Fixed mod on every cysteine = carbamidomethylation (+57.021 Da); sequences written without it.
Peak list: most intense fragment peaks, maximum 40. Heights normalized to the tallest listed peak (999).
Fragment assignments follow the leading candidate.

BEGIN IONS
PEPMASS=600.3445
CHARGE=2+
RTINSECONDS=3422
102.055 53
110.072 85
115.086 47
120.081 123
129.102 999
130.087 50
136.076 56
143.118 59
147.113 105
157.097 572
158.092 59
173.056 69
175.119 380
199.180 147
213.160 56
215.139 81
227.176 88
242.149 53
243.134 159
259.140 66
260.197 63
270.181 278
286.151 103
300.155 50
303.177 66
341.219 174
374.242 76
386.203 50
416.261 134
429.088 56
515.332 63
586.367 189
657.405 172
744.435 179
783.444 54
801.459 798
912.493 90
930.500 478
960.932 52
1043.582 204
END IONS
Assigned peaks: y1 +R = 175.119, y2 +Q = 303.177, y3 +L = 416.261, y4 +V = 515.332, y5 +A = 586.367, y6 +A = 657.405, y7 +S = 744.435, y8 +G = 801.459, y9 +E = 930.500, y10 +L = 1043.582, b1 +(+43.01)-I = 157.097, b2 +L = 270.181, y1-NH3 = 158.092, y2-NH3 = 286.151, y8-H2O = 783.444, y9-H2O = 912.493, a1 = 129.102, int VL = 213.160, int LE-CO = 215.139, int LQ = 242.149, int LE = 243.134, int LEG = 300.155, int VLQ = 341.219, Imm-E = 102.055
Possible sequences:
1. (+43.01)-ILEGSAAVLQR [99%]
Mods: carbamylation on the N-terminus; Formula: C51H90N16O17; Calculated mass: 1198.6670 Da; Explained intensity: 82%; Species: Homo sapiens; Neutral mass: 1198.674 Da; Order not fixed by the main ion series: none

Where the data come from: The biological source of the sample is Homo sapiens. Experimental condition: clinical group: histologically normal; time: adult; material: CD4+ T cells; extract: basic reversed-phase peptide fractionation; method: basic reversed-phase fractionation, LTQ Orbitrap Velos; fraction: 20. The fragmentation method was HCD.